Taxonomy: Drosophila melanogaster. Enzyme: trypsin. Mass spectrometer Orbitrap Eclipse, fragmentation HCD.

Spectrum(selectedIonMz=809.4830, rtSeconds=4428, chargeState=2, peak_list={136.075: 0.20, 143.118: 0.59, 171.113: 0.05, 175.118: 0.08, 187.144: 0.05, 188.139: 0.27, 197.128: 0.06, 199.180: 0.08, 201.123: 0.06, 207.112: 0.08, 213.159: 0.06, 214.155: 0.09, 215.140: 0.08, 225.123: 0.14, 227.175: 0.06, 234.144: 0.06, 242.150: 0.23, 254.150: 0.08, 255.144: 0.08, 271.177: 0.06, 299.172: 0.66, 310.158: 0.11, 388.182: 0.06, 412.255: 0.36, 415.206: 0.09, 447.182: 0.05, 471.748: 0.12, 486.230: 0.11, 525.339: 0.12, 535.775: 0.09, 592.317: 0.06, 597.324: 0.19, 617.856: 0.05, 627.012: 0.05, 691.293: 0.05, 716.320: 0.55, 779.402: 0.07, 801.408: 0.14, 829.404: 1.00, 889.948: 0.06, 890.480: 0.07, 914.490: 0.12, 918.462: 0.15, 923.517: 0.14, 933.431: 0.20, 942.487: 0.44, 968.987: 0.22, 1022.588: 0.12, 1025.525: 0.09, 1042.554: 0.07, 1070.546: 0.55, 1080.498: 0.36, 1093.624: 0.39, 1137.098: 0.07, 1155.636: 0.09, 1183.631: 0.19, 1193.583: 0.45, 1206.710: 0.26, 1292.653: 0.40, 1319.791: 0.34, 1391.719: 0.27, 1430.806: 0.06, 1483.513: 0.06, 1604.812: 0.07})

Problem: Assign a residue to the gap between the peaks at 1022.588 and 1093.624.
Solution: The distance between the peaks is 71.036, which fits the residue mass of alanine (A), 71.037.

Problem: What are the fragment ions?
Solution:
- Imm-Y, 136.075
- a1, 143.118
- b1, 171.113
- y2, 234.144
- a2, 271.177
- b2, 299.172
- b3, 412.255
- b4, 525.339
- y5, 597.324
- y8, 923.517
- y9, 1022.588
- y10, 1093.624
- y11, 1206.710
- y12, 1319.791

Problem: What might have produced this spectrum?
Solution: {"[Carbamidomethyl]-IQLIAVNIVYSLSK": "highly likely, 90%"}

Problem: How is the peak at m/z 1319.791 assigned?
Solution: What appears at m/z 1319.791 is y12, namely the last 12 residues (LIAVNIVYSLSK), charge 1+.